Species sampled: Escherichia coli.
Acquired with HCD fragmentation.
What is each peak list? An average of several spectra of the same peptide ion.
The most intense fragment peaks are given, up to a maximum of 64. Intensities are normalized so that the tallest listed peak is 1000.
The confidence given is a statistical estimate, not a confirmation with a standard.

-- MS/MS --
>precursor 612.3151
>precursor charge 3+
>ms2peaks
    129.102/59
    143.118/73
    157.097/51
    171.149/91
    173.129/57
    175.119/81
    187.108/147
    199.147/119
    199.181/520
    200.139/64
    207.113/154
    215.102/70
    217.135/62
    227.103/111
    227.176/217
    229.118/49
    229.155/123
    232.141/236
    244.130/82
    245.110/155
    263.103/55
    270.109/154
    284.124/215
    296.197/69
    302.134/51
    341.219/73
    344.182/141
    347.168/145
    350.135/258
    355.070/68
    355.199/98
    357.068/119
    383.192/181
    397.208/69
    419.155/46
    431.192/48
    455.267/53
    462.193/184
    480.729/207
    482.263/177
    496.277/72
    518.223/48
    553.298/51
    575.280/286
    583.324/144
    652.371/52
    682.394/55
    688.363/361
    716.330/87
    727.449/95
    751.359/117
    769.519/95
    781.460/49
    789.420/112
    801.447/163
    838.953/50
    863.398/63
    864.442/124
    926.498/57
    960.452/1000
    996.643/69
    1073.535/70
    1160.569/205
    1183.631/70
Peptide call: ILSFDVSIPFSHWMR (0.99)
PTMs: none
Elemental formula: C87H127N21O21S
Calculated mass: 1833.9236 Da
Explained intensity: 36%
Backbone bonds with an ion: 7 of 14
Residues the ladder does not order: S3-V6, S11-M14
Annotation:
  175.119 y1
  199.181 a2
  227.176 b2
  284.124 DVS-H2O internal
  296.197 b3-H2O
  302.134 DVS internal
  350.135 SFD internal
  480.729 y7²⁺
  716.330 y5
  863.398 y6
  960.452 y7
  1073.535 y8
  1160.569 y9